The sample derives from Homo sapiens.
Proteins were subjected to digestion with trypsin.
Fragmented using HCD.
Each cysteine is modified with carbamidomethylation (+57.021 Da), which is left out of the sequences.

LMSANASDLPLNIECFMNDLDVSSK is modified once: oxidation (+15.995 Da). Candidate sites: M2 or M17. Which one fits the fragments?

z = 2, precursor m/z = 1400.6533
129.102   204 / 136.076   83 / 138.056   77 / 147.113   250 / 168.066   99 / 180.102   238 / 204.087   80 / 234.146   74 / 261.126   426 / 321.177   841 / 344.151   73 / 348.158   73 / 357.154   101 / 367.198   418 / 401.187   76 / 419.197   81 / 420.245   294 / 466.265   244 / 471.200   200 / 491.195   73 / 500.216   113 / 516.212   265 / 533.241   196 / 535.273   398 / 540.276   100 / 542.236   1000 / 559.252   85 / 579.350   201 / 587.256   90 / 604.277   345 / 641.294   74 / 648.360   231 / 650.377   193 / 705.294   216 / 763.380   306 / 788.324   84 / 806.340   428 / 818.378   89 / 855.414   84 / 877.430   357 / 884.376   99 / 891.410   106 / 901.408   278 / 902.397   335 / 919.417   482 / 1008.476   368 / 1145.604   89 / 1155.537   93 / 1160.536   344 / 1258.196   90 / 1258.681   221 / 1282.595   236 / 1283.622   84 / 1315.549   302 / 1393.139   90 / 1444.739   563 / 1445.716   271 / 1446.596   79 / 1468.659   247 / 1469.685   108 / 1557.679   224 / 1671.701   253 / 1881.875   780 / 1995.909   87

Take b8 at 806.340, b9 at 919.417 and y16 at 1881.875: this evidence fits M2 and not M17. The residue carrying it is M2: LM(ox)SANASDLPLNIECFMNDLDVSSK.

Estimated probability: 99%
Explained peaks: 147.113 -> y1 +K; 234.146 -> y2 +S; 321.177 -> y3 +S; 420.245 -> y4 +V; 535.273 -> y5 +D; 648.360 -> y6 +L; 763.380 -> y7 +D; 877.430 -> y8 +N; 1008.476 -> y9 +M; 1155.537 -> y10 +F; 1315.549 -> y11 +C; 1557.679 -> y13 +IE; 1881.875 -> y16 +PLN; 261.126 -> b2 +LM(ox); 348.158 -> b3 +S; 419.197 -> b4 +A; 533.241 -> b5 +N; 604.277 -> b6 +A; 806.340 -> b8 +SD; 919.417 -> b9 +L; 129.102 -> y1-H2O; 401.187 -> b4-H2O; 516.212 -> b5-NH3; 540.276 -> b6-CH4SO; 587.256 -> b6-NH3; 788.324 -> b8-H2O; 901.408 -> b9-H2O; 902.397 -> b9-NH3